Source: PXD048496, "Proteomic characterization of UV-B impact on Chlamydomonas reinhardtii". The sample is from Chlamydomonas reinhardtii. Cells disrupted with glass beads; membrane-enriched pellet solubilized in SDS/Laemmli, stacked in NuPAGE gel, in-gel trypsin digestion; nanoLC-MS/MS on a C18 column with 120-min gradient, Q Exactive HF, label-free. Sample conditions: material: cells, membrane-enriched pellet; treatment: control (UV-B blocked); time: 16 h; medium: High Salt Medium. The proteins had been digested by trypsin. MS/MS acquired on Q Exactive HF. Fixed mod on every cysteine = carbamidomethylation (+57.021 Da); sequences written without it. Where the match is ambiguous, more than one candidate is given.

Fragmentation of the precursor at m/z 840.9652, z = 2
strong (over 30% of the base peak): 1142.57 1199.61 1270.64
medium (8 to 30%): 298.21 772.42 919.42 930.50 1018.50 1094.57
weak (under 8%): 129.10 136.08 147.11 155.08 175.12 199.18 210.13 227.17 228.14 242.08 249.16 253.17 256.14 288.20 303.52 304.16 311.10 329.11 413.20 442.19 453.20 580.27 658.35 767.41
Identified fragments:
y1 +R	175.12
y2 +L	288.20
y8	772.42
y10 +SA	930.50
y12 +PD	1142.57
y13 +G	1199.61
y14 +A	1270.64
b2 +LL	227.17
b3 +A	298.21
a2	199.18
internal-GP	155.08
internal-GAV	228.14
Best match: LLALAGPDSAGAVAGELR
Confidence in the match: secure, 99%
Alternatives: none found
Mods: none
Chemical formula: C73H125N21O24
Bonds covered: 9 of 17
From protein: CCAAT-binding factor domain-containing protein (CHLRE_16g659600v5, A0A2K3CTF0)
Organism: Chlamydomonas reinhardtii
Observed mass: 1679.916 Da
Stretches of unproven order: P7-D8, S9-A10, G11-E16